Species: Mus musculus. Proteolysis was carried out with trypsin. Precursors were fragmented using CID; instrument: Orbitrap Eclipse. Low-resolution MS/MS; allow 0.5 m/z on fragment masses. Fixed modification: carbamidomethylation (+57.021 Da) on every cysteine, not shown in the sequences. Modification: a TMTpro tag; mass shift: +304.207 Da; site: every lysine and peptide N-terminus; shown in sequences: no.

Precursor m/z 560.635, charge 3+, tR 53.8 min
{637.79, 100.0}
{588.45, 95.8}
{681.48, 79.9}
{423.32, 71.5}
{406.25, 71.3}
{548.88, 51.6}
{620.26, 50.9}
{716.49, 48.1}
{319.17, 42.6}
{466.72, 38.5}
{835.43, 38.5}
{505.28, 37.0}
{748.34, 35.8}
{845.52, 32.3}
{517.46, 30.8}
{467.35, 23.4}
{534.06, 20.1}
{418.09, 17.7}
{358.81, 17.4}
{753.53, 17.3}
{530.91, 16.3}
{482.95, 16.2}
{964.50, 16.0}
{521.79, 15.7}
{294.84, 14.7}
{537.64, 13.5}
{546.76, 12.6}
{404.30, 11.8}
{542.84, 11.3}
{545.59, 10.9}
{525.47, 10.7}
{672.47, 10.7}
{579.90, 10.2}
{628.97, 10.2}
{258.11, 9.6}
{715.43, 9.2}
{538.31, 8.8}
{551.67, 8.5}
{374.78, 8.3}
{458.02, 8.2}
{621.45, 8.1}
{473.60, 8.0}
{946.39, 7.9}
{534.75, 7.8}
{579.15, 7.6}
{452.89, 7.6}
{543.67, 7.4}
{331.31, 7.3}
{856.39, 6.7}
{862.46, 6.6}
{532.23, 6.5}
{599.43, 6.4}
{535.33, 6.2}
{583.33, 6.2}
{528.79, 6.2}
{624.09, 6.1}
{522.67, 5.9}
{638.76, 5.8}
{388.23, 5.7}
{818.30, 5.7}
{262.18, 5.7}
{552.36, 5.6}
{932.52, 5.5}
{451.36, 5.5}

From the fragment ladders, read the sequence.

Precursor at m/z 560.635 and 3+, hence neutral mass 1678.883 Da.

From a start of water plus a proton (19.018), the y ions read from the C-terminal end:
y2 262.18: +243.16 = maybe D + Q, or E + N, or G + W, or R + S; order not shown
y3 319.17: +56.99 = G
y4 406.25: +87.08 = S
y5 505.28: +99.03 = V
y6 620.26: +114.98 = D
y7 748.34: +128.08 = Q
y8 835.43: +87.09 = S
y9 964.50: +129.07 = E
Going from the last y ion to the whole peptide (MH+): 715.39 = a gap (residues unknown)

The b ions, taken from the N-terminus, build up from a proton (1.007):
b1 404.30: +403.29 = V with the terminal +304.21
b2 517.46: +113.16 = L/I
b4 716.49: +199.03 = maybe A + Q; order not shown
b5 845.52: +129.03 = E
b6 932.52: +87.00 = S

Sequence with mass gaps: VL(199.03 Da)ESQDVSG(243.16 Da). L = Leu or Ile.

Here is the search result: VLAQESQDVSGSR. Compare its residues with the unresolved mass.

AQ weighs 199.096, for the gap of 199.03.
SR weighs 243.133, for the gap of 243.16.
Total: 1678.881 Da calculated, 1678.883 Da from the precursor.

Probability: 0.99
Fragment ions:
| m/z | ion |
|---|---|
| 262.18 | y2 |
| 294.84 | b3(2+) |
| 319.17 | y3 |
| 358.81 | b4(2+) |
| 374.78 | y7(2+) |
| 388.23 | y4-H2O |
| 404.30 | b1 |
| 406.25 | y4 |
| 418.09 | y8(2+) |
| 458.02 | b6-H2O(2+) |
| 466.72 | b6(2+) |
| 482.95 | y9(2+) |
| 505.28 | y5 |
| 517.46 | b2 |
| 521.79 | b7-H2O(2+) |
| 530.91 | b7(2+) |
| 546.76 | y10(2+) |
| 588.45 | b3 or b8(2+) |
| 620.26 | y6 |
| 621.45 | y6 M+1 |
| 628.97 | b9-H2O(2+) |
| 637.79 | b9(2+) |
| 672.47 | b10-H2O(2+) |
| 681.48 | b10(2+) |
| 716.49 | b4 |
| 748.34 | y7 |
| 753.53 | b12(2+) |
| 835.43 | y8 |
| 845.52 | b5 |
| 932.52 | b6 |
| 964.50 | y9 |